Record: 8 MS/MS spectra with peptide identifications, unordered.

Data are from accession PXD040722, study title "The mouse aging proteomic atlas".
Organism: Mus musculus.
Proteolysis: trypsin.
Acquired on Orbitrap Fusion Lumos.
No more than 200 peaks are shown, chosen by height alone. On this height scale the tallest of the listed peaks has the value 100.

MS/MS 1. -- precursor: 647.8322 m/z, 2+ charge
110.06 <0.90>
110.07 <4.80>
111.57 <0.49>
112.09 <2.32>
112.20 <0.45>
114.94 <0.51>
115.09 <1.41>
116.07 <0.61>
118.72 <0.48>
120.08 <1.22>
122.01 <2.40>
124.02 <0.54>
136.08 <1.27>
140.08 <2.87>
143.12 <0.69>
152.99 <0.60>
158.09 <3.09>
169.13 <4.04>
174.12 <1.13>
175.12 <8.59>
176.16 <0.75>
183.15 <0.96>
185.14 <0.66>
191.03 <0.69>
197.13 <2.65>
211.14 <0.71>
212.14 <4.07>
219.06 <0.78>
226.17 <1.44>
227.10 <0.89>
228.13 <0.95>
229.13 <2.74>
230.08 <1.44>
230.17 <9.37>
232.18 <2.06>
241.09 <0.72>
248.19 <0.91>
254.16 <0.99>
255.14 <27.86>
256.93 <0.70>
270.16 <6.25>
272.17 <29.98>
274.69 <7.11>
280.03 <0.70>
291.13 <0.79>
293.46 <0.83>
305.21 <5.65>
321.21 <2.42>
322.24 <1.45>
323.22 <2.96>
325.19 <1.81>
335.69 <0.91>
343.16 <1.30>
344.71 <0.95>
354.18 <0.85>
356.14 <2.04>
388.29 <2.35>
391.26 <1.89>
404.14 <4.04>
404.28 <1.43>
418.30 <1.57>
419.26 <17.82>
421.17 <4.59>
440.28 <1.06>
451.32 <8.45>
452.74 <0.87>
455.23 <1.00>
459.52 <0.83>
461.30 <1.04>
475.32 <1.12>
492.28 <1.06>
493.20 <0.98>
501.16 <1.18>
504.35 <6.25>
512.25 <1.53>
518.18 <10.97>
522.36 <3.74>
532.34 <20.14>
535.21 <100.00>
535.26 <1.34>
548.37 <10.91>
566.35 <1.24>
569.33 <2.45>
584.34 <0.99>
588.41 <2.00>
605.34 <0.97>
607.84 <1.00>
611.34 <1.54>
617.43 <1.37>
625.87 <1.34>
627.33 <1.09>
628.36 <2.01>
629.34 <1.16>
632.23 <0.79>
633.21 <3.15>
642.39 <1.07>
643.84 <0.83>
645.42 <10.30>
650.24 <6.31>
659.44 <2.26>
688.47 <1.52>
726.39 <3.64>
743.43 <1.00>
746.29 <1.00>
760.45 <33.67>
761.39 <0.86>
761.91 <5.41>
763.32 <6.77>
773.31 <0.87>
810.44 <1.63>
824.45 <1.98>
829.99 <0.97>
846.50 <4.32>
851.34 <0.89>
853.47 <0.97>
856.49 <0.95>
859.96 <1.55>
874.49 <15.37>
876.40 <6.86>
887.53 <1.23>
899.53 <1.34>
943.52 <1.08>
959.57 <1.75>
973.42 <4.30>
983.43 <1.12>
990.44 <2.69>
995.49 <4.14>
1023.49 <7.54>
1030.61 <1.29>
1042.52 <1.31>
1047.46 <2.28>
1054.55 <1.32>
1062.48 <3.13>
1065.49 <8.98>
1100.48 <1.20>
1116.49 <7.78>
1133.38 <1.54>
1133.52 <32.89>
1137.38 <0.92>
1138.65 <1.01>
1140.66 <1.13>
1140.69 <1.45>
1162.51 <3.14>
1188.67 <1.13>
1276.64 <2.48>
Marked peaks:
immonium R-NH3 112.09
y1-NH3 158.09
y1 175.12
int(DN) 230.08
y2-H2O 254.16
y2-NH3 255.14
y2 272.17
cleaved tag 305.21
int(LDN) 343.16
a1 391.26
y3-NH3 404.14
b1 419.26
y3 421.17
a2 504.35
y4-NH3 518.18
b2 532.34
y4 535.21
a3 617.43
y5-H2O 632.23
y5-NH3 633.21
b3 645.42
y5 650.24
b4-NH3 743.43
y6-NH3 746.29
b4 760.45
y6 763.32
a5 846.50
b5-H2O 856.49
b5 874.49
y7 876.40
a6 995.49
b6 1023.49
Suggested sequence: [+304.2071]-NILDNC[+45.9877]PR, 90%

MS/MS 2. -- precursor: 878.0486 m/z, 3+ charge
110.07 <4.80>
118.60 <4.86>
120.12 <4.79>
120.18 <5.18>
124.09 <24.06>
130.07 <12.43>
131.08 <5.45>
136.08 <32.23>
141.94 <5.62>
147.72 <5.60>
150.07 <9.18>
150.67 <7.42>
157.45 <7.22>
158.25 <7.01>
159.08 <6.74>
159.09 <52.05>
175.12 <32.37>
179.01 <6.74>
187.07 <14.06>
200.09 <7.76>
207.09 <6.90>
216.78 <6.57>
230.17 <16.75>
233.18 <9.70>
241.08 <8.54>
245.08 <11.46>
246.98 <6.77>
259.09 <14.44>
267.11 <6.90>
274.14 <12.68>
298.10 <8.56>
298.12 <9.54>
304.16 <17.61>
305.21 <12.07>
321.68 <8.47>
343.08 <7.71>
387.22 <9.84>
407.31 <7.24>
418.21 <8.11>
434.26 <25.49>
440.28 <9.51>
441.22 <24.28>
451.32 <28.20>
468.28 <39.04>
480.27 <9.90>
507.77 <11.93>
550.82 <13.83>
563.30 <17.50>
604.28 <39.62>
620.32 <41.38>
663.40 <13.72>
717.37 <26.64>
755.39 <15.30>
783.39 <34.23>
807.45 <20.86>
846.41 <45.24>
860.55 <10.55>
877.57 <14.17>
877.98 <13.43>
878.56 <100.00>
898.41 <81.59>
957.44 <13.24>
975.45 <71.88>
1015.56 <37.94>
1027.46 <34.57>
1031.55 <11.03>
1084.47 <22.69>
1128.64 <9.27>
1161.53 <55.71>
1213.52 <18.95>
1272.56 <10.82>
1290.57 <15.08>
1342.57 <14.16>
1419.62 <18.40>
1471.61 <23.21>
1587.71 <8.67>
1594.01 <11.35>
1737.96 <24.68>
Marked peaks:
immonium H 110.07
immonium Y 136.08
int(EG-CO) 159.08
immonium W 159.09
y1 175.12
int(EG) 187.07
int(EE-H2O) 241.08
int(DE) 245.08
int(EE) 259.09
int(HE) 267.11
y2 304.16
cleaved tag 305.21
b1 434.26
y3 441.22
b2 563.30
y4 604.28
b3 620.32
y5 717.37
a4 755.39
b4 783.39
y6 846.41
b5 898.41
y7-H2O 957.44
y7 975.45
b6 1027.46
b7 1084.47
y8 1161.53
b8 1213.52
y9-H2O 1272.56
y9 1290.57
b9 1342.57
y10 1419.62
b10 1471.61
Suggested sequence: [TMTpro]-EEGYDEGEEEWEEIYHER, 99%
Mods: a TMTpro tag on the N-terminus; Matched intensity: 58%

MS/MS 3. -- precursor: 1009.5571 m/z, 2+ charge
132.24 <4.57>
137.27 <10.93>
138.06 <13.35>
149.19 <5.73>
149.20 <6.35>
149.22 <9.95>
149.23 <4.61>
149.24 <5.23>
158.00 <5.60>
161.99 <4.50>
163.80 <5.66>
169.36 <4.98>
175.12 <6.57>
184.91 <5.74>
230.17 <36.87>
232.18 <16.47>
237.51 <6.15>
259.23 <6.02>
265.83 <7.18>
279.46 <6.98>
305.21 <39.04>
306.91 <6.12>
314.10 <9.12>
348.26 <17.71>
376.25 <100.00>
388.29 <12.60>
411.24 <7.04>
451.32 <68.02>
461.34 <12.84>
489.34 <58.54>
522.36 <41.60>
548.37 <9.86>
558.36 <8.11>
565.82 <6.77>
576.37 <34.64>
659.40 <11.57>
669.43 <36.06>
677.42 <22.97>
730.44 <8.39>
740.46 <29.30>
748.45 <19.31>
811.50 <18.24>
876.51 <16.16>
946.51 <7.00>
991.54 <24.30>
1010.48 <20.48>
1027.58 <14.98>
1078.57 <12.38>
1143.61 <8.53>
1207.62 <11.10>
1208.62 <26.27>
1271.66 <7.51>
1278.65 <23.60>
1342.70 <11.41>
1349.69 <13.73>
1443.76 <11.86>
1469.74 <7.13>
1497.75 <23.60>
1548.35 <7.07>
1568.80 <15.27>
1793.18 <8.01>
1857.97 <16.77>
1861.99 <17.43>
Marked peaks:
cleaved tag 305.21
a1 348.26
b1 376.25
y1 451.32
a2 461.34
b2 489.34
y2 522.36
a3 548.37
b3-H2O 558.36
b3 576.37
b4-H2O 659.40
y3 669.43
b4 677.42
b5-H2O 730.44
y4 740.46
b5 748.45
y5 811.50
b6 876.51
b7 991.54
y7 1027.58
b8 1078.57
b9 1207.62
b10 1278.65
b11 1349.69
Suggested sequence: [TMTpro]-ALSTAQDSEAAFAK[TMTpro], 99%
Mods: a TMTpro tag on the N-terminus and a TMTpro tag on K14; Matched intensity: 62%

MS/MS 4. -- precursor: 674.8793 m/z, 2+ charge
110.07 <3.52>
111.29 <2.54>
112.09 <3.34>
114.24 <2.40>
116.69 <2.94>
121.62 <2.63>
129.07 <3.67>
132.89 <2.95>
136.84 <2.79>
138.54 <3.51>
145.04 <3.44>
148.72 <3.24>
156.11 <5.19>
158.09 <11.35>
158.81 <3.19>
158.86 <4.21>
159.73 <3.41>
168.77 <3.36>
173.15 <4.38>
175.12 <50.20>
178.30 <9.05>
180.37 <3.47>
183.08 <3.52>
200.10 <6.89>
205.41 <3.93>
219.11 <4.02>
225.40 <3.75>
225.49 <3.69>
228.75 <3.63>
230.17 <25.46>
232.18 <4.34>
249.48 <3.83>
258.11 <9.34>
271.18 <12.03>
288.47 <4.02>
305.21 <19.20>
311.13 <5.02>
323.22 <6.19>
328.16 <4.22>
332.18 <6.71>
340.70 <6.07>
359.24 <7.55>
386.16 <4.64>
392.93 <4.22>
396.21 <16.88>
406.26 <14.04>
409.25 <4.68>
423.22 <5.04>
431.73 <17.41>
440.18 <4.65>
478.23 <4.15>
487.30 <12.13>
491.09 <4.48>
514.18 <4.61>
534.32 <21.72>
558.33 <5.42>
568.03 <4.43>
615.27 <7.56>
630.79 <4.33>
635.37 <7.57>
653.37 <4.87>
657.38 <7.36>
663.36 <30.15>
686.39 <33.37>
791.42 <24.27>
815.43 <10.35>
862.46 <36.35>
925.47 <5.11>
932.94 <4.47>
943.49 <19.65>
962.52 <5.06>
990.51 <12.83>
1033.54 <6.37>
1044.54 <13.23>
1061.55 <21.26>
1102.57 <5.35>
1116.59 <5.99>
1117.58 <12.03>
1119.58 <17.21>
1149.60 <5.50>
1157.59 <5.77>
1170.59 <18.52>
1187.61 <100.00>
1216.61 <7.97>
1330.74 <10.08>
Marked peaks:
immonium R-NH3 112.09
y1-NH3 158.09
y1 175.12
int(QA) 200.10
int(QE) 258.11
y2-NH3 271.18
cleaved tag 305.21
int(QAQ) 328.16
y3 359.24
int(QEQ) 386.16
b1 406.26
y4 487.30
b2 534.32
y5 558.33
a3 635.37
b3 663.36
y6 686.39
b4 791.42
y7 815.43
b5 862.46
y8-H2O 925.47
y8 943.49
a6 962.52
b6 990.51
b7 1061.55
Suggested sequence: [TMTpro]-TQEQAQALR, 99%
Mods: a TMTpro tag on the N-terminus; Matched intensity: 46%

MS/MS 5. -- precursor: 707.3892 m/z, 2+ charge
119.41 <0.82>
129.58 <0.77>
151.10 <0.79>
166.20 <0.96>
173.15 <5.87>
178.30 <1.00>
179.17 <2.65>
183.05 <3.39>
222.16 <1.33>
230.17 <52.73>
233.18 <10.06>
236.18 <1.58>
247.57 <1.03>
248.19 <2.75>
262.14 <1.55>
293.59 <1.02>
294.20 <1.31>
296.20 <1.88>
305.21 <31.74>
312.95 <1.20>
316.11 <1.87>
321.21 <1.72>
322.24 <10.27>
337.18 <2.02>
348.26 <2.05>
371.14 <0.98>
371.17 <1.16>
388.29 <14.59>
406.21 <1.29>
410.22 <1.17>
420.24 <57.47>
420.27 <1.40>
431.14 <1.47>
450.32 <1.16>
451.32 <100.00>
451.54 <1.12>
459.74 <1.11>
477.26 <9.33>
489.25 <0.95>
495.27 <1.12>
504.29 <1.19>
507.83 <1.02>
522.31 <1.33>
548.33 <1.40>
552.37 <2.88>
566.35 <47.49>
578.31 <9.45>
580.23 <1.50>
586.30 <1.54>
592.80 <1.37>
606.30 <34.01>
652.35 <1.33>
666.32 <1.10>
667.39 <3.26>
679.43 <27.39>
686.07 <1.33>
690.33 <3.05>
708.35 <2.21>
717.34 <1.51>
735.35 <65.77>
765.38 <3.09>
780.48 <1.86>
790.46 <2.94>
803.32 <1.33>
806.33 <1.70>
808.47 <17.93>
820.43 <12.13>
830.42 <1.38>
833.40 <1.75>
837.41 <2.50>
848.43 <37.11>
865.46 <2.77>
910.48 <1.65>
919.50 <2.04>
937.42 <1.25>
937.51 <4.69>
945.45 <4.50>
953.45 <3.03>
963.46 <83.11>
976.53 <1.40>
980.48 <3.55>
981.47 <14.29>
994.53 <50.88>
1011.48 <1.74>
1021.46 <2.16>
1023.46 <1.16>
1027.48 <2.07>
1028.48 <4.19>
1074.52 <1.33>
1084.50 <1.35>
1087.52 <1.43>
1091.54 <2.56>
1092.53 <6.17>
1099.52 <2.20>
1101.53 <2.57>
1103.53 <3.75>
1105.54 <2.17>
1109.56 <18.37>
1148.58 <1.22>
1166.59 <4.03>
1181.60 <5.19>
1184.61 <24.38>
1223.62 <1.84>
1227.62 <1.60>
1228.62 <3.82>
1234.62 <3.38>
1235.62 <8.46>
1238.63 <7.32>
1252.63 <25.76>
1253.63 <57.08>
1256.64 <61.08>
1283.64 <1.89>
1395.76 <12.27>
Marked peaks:
cleaved tag 305.21
int(GEE) 316.11
b1 420.24
y1 451.32
b2 477.26
y6-NH3++ 489.25
y2-H2O 548.33
y2 566.35
a3 578.31
b3 606.30
y3 679.43
b4-H2O 717.34
b4 735.35
y4-H2O 790.46
y4 808.47
a5 820.43
b5-H2O 830.42
b5 848.43
y5-H2O 919.50
y5 937.51
b6-H2O 945.45
b6 963.46
y6-H2O 976.53
y6 994.53
Suggested sequence: [TMTpro]-DGEEIDK[TMTpro], 99%
Mods: a TMTpro tag on the N-terminus and a TMTpro tag on K7; Matched intensity: 56%

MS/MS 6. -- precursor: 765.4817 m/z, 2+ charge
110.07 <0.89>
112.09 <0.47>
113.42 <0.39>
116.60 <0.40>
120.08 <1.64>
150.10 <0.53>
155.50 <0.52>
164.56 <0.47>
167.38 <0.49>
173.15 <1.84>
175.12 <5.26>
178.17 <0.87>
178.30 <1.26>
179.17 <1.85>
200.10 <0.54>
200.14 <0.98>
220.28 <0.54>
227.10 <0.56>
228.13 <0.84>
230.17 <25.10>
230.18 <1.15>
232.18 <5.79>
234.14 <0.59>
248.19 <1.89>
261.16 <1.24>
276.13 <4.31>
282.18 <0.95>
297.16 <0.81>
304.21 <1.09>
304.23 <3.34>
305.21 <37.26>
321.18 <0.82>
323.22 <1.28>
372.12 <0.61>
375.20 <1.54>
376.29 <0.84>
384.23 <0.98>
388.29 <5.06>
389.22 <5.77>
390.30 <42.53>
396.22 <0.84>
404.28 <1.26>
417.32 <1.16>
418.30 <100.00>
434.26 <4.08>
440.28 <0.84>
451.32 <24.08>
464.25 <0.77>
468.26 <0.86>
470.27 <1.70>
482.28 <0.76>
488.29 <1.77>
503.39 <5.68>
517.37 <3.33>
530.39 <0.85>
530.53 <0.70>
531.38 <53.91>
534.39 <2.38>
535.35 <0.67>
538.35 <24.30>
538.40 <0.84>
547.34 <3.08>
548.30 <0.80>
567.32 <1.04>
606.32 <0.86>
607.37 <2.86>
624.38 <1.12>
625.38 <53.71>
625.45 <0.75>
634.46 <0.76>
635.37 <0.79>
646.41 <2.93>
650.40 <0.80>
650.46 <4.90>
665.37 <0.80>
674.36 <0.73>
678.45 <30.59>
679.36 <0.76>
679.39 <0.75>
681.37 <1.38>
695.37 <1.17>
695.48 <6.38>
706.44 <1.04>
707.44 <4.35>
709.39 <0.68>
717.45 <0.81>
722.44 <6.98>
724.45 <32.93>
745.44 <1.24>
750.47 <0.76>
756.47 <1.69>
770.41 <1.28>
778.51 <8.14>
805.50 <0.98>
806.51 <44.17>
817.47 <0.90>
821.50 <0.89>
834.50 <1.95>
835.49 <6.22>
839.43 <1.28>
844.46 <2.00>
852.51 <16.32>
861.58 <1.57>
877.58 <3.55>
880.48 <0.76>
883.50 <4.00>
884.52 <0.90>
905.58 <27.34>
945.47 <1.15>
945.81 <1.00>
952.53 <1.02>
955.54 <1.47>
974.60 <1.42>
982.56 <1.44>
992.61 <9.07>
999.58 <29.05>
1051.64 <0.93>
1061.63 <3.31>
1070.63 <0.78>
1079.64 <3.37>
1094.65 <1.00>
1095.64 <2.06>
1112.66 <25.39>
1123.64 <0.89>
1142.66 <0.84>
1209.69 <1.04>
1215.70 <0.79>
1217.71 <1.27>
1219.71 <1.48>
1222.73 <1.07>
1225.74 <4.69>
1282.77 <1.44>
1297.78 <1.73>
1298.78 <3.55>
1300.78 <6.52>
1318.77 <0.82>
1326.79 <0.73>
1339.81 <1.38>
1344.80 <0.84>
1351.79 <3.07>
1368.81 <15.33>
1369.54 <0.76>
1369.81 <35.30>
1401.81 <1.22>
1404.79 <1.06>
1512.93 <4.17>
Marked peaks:
immonium F 120.08
int(QV-CO) 200.14
int(QV) 228.13
int(IF) 261.16
int(FQ) 276.13
cleaved tag 305.21
int(FQV) 375.20
int(IFQ) 389.22
a1 390.30
b1 418.30
y1 451.32
int(IFQV) 488.29
a2 503.39
b2 531.38
y2 538.35
y3-H2O 607.37
y3 625.38
a3 650.46
b3 678.45
y4-H2O 706.44
y4 724.45
p-H2O++ 756.47
a4 778.51
b4 806.51
y5-H2O 834.50
y5-NH3 835.49
y5 852.51
a5 877.58
b5 905.58
b6-H2O 974.60
b6 992.61
y6 999.58
a7 1051.64
b7-H2O 1061.63
b7 1079.64
y7-H2O 1094.65
y7-NH3 1095.64
y7 1112.66
Suggested sequence: [TMTpro]-IIFQVSSK[TMTpro], 99%
Mods: a TMTpro tag on the N-terminus and a TMTpro tag on K8; Matched intensity: 72%

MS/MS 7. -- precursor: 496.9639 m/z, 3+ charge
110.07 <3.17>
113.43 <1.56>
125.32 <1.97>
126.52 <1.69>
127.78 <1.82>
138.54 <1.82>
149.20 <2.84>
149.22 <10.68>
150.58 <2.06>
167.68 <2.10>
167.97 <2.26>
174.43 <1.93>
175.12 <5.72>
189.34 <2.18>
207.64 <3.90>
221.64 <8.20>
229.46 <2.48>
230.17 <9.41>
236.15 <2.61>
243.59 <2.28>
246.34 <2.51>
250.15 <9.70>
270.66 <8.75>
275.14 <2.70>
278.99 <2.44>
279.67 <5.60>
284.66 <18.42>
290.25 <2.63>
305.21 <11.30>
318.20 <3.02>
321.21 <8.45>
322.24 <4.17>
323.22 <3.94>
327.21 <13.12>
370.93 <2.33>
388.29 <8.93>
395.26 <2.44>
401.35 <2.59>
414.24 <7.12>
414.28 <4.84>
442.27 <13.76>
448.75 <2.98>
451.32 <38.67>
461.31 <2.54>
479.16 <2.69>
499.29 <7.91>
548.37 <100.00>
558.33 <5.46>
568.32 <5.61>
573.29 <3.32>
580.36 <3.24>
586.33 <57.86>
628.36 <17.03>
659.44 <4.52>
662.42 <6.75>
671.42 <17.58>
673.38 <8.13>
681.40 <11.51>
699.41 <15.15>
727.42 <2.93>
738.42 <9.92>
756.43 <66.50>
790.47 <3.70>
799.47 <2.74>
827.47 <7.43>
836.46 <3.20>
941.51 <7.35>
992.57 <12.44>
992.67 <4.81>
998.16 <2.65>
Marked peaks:
immonium H 110.07
b1++ 221.64
b2++ 250.15
b3-H2O++ 284.66
cleaved tag 305.21
b6++ 414.24
a1 414.28
b1 442.27
y1 451.32
b2 499.29
y2 548.37
a3 558.33
b3-H2O 568.32
b3 586.33
y3 662.42
a4 671.42
b4-H2O 681.40
b4 699.41
b5-H2O 738.42
b5 756.43
y5 790.47
a6 799.47
b6 827.47
b7 941.51
Suggested sequence: [TMTpro]-HGSLGANPK[TMTpro], 99%
Mods: a TMTpro tag on the N-terminus and a TMTpro tag on K9; Matched intensity: 68%

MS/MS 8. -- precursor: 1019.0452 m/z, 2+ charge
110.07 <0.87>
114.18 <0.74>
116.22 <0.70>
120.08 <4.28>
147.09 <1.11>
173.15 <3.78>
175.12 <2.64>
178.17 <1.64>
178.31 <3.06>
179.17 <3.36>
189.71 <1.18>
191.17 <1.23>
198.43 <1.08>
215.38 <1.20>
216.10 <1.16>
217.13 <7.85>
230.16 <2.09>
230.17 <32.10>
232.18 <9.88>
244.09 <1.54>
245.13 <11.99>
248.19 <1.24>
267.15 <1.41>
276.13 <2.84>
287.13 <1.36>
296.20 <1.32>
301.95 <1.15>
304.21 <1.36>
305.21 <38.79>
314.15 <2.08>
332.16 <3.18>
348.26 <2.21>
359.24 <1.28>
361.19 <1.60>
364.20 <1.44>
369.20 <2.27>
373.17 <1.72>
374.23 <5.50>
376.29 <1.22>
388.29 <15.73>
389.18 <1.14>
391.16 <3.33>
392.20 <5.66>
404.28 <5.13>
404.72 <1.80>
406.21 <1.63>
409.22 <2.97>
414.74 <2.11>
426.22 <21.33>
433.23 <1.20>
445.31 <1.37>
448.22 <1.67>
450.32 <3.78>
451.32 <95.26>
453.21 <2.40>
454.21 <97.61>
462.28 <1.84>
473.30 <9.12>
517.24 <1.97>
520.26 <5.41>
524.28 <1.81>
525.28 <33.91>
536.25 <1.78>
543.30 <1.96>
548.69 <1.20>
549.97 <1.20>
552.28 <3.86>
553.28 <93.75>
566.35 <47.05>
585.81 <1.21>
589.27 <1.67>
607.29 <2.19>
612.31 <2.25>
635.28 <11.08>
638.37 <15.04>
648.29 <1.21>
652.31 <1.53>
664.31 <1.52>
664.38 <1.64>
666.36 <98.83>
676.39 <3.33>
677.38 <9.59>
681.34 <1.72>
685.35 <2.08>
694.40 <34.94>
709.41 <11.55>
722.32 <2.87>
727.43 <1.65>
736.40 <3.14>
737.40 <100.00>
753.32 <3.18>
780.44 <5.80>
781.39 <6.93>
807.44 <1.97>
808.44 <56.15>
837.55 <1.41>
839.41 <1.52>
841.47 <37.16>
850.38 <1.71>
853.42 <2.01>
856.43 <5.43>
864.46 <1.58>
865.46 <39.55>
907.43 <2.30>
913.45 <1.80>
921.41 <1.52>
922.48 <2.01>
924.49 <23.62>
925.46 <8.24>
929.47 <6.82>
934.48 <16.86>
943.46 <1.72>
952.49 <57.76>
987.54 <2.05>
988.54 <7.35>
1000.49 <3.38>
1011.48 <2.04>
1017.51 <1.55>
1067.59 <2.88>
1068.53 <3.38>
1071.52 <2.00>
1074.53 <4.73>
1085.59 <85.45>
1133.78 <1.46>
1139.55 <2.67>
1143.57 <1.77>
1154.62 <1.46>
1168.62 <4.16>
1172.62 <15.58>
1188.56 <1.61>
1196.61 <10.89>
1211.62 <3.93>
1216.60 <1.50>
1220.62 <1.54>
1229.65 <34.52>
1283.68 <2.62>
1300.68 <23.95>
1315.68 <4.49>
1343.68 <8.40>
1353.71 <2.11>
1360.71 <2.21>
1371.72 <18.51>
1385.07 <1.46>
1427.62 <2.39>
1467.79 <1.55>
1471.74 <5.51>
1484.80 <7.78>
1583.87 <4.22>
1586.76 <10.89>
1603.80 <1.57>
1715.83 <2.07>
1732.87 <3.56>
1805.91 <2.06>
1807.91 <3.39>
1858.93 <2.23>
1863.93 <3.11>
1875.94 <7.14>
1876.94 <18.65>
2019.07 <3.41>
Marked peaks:
immonium F 120.08
int(AGS) 216.10
int(PF-CO) 217.13
int(QD) 244.09
int(PF) 245.13
int(FQ) 276.13
int(AAGS) 287.13
cleaved tag 305.21
int(SPF-H2O) 314.15
int(SPF) 332.16
int(GSPF) 389.18
int(FQD) 391.16
int(PFF) 392.20
a1 426.22
y1 451.32
b1 454.21
int(PFFQ) 520.26
a2 525.28
y6++ 543.30
b2 553.28
y2 566.35
int(PFFQD) 635.28
a3 638.37
b3 666.36
y3-H2O 676.39
y3-NH3 677.38
y3 694.40
a4 709.41
b4 737.40
a5 780.44
b5 808.44
y4 841.47
b6 865.46
a7 924.49
b7-H2O 934.48
b7 952.49
y5 988.54
y6-H2O 1067.59
y6 1085.59
y7-H2O 1154.62
a9 1168.62
y7 1172.62
b9 1196.61
y8 1229.65
y9 1300.68
a10 1315.68
b10 1343.68
y10-H2O 1353.71
y10 1371.72
y11-NH3 1467.79
b11 1471.74
y11 1484.80
y12 1583.87
b12 1586.76
Suggested sequence: [+304.2071]-C[+45.9877]VLAAGSPFFQDK[+304.2071], 90%